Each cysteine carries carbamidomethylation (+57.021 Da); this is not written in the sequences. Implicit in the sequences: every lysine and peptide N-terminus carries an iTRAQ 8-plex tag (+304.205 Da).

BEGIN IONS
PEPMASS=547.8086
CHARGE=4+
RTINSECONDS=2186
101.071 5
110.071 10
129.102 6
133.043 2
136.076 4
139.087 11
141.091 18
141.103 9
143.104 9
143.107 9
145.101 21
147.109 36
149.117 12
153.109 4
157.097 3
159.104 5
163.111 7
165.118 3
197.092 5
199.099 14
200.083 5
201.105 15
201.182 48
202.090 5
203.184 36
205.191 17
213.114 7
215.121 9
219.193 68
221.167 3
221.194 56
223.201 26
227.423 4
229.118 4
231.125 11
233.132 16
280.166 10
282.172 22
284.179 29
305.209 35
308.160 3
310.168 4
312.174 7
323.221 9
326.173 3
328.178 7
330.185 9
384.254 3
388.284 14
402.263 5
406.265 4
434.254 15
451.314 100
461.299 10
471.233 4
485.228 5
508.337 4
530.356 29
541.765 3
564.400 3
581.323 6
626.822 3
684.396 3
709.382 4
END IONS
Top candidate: EM(+15.99)GGHHIVALCVLK (probable, 90%)
PTMs: oxidation on M2; Calculated monoisotopic mass: 2187.2118 Da; Mass error: -3.0 ppm; Explained intensity: 16%; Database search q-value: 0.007
Marked peaks: 110.071: H immonium; 133.043: C(cam) immonium; 434.254: b1; 451.314: y1; 485.228: b6^2; 541.765: b7^2; 564.400: y2; 626.822: b9^2

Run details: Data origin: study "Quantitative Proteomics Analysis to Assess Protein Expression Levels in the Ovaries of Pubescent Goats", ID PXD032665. Organism(s): Capra hircus. Recorded for this sample: strain: Anhui white goat; material: ovary; itraq mix: prepubertal and pubertal ovaries. The peptides come from proteins digested with trypsin. Recorded on Q Exactive HF.